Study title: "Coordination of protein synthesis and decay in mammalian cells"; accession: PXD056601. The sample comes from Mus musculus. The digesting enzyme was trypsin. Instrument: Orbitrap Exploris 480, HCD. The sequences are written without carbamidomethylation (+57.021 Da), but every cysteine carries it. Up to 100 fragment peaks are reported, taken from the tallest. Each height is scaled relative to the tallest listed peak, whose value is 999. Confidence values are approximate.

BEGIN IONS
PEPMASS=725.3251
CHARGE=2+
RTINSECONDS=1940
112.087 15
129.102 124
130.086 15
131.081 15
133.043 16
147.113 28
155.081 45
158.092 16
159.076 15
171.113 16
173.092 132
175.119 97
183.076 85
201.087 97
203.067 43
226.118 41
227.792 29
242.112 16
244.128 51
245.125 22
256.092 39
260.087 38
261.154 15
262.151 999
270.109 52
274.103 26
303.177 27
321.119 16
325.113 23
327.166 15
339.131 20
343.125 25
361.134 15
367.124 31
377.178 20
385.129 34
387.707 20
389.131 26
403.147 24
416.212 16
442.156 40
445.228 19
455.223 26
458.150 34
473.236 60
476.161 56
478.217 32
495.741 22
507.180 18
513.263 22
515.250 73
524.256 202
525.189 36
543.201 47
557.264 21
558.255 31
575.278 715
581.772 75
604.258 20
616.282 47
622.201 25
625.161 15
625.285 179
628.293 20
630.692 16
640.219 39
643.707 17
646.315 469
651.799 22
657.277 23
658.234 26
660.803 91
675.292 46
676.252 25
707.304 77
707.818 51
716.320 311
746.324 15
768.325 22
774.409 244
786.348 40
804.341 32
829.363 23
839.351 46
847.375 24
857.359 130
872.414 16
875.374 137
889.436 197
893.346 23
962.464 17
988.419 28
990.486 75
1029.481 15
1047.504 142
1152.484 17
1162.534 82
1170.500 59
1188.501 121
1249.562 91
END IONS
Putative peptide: EASDGTDKAPTDSR [firm]
Elemental formula: C56H92N18O27
Mass error: -1.6 ppm
Explained intensity: 79%
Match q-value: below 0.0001
Source protein: Liprin-beta-1 (Ppfibp1, Q8C8U0)
Peak identities: immonium R-NH3 at 112.087, AS-CO internal at 131.081, y1-NH3 at 158.092, AS internal at 159.076, a2 at 173.092, y1 at 175.119, b2-H2O at 183.076, b2 at 201.087, SD internal at 203.067, DK internal at 244.128, y2-NH3 at 245.125, ASD-H2O internal at 256.092, SDG internal at 260.087, y2 at 262.151, b3-H2O at 270.109, ASD internal at 274.103, SDGT internal at 361.134, y3 at 377.178, y7++ at 387.707, DGTD internal at 389.131, b4 at 403.147, TDKA internal at 416.212, b5-H2O at 442.156, y9++ at 495.741, y10-H2O++ at 515.250, y10++ at 524.256, b6-H2O at 543.201, y5-H2O at 557.264, y5-NH3 at 558.255, y5 at 575.278, y11++ at 581.772, y12-H2O++ at 616.282, y12++ at 625.285, y6 at 646.315, y13-H2O++ at 651.799, b7-H2O at 658.234, y13++ at 660.803, prec-H2O++ at 716.320, y7 at 774.409, b8 at 804.341, a9 at 847.375, b9-H2O at 857.359, y8-NH3 at 872.414, b9 at 875.374, y8 at 889.436, y9 at 990.486, y10 at 1047.504, y11 at 1162.534, b12-H2O at 1170.500, b12 at 1188.501, y12 at 1249.562